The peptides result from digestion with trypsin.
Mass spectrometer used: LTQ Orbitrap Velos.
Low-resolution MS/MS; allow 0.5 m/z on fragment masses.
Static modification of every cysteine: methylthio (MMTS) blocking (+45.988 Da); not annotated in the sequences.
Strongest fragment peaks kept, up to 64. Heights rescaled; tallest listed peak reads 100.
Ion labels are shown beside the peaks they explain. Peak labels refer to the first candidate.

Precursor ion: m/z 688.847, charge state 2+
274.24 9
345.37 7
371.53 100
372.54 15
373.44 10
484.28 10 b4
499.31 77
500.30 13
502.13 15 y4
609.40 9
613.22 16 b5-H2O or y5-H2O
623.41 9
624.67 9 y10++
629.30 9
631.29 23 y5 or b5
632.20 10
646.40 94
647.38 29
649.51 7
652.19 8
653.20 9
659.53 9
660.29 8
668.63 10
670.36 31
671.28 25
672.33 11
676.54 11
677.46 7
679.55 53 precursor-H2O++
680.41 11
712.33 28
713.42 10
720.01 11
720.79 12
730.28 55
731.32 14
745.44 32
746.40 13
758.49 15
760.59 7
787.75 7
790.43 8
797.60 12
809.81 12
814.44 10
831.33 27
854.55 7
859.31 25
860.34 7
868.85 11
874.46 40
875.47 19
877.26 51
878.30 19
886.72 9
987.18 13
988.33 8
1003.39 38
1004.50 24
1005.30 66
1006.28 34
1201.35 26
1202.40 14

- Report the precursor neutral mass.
  In daltons, 1375.679, from (m/z − 1.00728) × 2.

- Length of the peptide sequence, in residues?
  Its length is 11 residues.

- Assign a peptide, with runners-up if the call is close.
  #1 ELKIFDEEPEK (prob. 95%)